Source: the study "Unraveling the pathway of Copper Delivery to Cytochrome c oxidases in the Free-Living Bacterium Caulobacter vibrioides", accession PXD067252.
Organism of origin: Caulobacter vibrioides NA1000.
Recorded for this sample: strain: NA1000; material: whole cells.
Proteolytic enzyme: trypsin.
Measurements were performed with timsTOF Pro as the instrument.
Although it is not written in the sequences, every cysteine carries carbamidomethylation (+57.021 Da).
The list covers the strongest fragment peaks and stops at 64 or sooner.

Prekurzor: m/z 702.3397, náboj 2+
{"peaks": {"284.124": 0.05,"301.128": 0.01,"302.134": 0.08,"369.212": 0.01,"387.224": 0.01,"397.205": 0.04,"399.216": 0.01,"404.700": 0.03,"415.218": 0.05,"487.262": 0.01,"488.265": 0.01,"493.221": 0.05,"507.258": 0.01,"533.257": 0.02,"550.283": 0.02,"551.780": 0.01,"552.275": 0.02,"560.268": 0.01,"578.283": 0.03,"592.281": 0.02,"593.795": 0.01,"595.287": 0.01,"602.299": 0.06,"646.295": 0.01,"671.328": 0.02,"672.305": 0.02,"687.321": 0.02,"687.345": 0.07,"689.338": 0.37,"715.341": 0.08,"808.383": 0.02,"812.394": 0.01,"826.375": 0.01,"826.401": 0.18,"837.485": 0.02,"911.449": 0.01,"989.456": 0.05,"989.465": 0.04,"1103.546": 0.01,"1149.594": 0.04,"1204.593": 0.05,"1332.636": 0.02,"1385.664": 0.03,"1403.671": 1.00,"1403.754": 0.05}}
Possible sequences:
#1 AETIYHPVGTCR | firm, 99%
PTMs: only the fixed ones | Calculated monoisotopic mass: 1402.6663 Da | Mass error: -1.1 ppm | Intensity explained: 85% | Bonds covered: 8 of 11 | Source protein: Choline dehydrogenase (CCNA_02725, A0A0H3CBD0) | Taxon: Caulobacter vibrioides
Peak annotations:
m/z 1403.671: precursor+
m/z 689.338: y6+
m/z 826.401: y7+
m/z 715.341: b6+
m/z 302.134: b3+
m/z 687.345: a6+
m/z 602.299: y10++
m/z 415.218: b4+
m/z 284.124: b3-H2O+
m/z 493.221: y4+
m/z 397.205: b4-H2O+
m/z 989.465: y8+
m/z 578.283: b5+
m/z 404.700: y7-H2O++
m/z 1332.636: y11+
m/z 672.305: y6-NH3+
m/z 808.383: y7-H2O+
m/z 550.283: a5+
m/z 592.281: y5+
m/z 671.328: y6-H2O+
m/z 560.268: b5-H2O+
m/z 551.780: y9++
m/z 593.795: y10-NH3++
m/z 387.224: a4+
m/z 911.449: b8+
m/z 301.128: YH internal
m/z 812.394: b7+